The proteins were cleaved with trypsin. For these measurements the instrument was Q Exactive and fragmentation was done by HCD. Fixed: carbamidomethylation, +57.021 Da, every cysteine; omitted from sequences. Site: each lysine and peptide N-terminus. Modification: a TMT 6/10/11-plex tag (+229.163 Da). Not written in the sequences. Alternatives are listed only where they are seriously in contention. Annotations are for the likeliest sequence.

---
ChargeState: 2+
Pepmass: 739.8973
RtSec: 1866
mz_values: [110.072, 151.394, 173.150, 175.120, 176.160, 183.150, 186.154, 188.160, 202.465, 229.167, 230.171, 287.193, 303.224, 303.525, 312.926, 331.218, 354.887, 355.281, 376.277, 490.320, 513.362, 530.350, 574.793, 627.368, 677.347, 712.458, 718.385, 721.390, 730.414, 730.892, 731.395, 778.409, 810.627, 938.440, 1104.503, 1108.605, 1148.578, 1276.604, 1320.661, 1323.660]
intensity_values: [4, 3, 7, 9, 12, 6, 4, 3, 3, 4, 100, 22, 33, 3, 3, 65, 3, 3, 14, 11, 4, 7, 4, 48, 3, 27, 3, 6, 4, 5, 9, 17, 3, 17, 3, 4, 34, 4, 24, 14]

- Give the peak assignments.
  376.277 y1
490.320 y2
721.390 y4
778.409 y5
938.440 y6
1148.578 y8
574.793 y8(2+)
331.218 b1
303.224 a1
513.362 a3
730.892 precursor-18(2+)
230.171 cleaved tag

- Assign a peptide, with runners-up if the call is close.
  {"TPICGACNK": "very high"}

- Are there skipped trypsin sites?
  There are none.

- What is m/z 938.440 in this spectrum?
  The annotation at m/z 938.440 is y6, which stands for the last 6 residues (CGACNK), charge 1+.

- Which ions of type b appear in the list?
  b1.

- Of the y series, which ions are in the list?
  y1, y2, y4, y5, y6 and y8.